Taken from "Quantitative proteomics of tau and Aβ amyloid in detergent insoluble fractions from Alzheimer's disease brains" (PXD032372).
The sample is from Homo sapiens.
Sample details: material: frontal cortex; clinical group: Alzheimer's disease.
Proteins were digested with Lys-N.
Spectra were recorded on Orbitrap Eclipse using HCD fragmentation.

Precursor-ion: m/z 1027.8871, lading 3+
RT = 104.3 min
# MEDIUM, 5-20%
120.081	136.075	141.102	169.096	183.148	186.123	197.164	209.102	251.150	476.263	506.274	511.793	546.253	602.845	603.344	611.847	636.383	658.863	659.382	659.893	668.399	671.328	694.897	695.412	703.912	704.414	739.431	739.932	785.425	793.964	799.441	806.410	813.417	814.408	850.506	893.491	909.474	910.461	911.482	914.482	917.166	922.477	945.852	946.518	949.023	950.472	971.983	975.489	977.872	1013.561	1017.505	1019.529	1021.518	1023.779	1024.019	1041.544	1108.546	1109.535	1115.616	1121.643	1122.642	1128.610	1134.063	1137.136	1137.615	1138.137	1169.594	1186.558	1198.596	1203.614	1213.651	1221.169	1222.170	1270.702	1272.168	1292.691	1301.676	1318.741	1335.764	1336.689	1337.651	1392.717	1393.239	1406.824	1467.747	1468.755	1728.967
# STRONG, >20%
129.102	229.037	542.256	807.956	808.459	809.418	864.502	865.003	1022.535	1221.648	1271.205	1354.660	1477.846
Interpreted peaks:
mz,ion
542.256,y5
809.418,y8 +PAV
910.461,y9 +T
1186.558,y11 +EF
1354.660,y13 +PA
1467.747,y14 +L
186.123,b1 +(cam)-K
636.383,b5
511.793,b8++ +C(cam)LL
1121.643,b9 +V
611.847,b10++ +T
1335.764,b11 +L
668.399,b11++
1406.824,b12 +A
703.912,b12++
1477.846,b13 +A
739.431,b13++
807.956,b14++ +H
864.502,b15++ +L
1137.136,b20++
1221.169,b22++ +PA
1270.702,b23++ +V
141.102,b2-H2O++
602.845,b10-H2O++
603.344,b10-NH3++
1318.741,b11-NH3
659.382,b11-H2O++
694.897,b12-H2O++
799.441,b14-NH3++
1128.610,b20-NH3++
169.096,internal PA
209.102,internal AH
251.150,internal HL
476.263,internal PAVHA
546.253,internal PAEFT
120.081,imm(F)
704.414,b12++ 13C
808.459,b14++ 13C
865.003,b15++ 13C
1122.642,b9 13C
1271.205,b23++ 13C
1468.755,y14 13C
Best hit: (cam)-KLLSHC(cam)LLVTLAAHLPAEFTPAVHASLD - 55%; K(cam)LLSHC(cam)LLVTLAAHLPAEFTPAVHASLD - 25%; KLLSH(cam)C(cam)LLVTLAAHLPAEFTPAVHASLD - 10%
Taxon: Homo sapiens